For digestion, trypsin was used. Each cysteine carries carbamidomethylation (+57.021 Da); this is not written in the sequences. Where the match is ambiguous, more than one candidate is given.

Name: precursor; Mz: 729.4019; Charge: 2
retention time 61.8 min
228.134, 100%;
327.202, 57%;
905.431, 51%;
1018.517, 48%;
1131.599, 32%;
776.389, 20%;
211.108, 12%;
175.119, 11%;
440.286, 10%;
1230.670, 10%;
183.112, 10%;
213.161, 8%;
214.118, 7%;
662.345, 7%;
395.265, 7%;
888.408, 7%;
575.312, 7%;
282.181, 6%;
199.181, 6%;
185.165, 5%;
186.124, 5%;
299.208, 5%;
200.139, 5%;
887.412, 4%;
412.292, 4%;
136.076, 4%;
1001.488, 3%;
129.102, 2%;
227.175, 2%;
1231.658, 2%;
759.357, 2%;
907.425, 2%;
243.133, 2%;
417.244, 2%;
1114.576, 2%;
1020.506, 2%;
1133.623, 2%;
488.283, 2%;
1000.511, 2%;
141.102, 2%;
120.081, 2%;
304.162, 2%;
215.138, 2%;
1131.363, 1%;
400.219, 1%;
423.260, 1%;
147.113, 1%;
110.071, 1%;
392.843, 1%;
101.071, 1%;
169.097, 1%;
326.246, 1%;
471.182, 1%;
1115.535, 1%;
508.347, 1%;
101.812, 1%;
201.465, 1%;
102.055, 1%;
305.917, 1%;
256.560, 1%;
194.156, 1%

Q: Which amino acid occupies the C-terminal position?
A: R (arginine).

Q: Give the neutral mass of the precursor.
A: Mass (neutral) 1456.789 Da, computed as (m/z − 1.00728) × 2.

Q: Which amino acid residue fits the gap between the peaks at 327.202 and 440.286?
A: With a residue mass of 113.084, leucine or isoleucine (L/I) matches the gap of 113.084.

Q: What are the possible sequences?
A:
  LNVLIENSSALER: 99%

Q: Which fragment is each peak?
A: b2 at 228.134; b3 at 327.202; y8 at 905.431; y9 at 1018.517; y10 at 1131.599; y7 at 776.389; b2-NH3 at 211.108; y1 at 175.119; b4 at 440.286; y11 at 1230.670; internal VL at 213.161; internal NV at 214.118; y6 at 662.345; y8-NH3 at 888.408; y5 at 575.312; internal LI-CO at 199.181; internal VL-CO at 185.165; internal NV-CO at 186.124; a3 at 299.208; a2 at 200.139; a4 at 412.292; y9-NH3 at 1001.488; internal LI at 227.175; y7-NH3 at 759.357; internal IE at 243.133; y3 at 417.244; y10-NH3 at 1114.576; y4 at 488.283; y9-H2O at 1000.511; y2 at 304.162; internal IE-CO at 215.138; y3-NH3 at 400.219; b4-NH3 at 423.260; internal VLI at 326.246; imm(E) at 102.055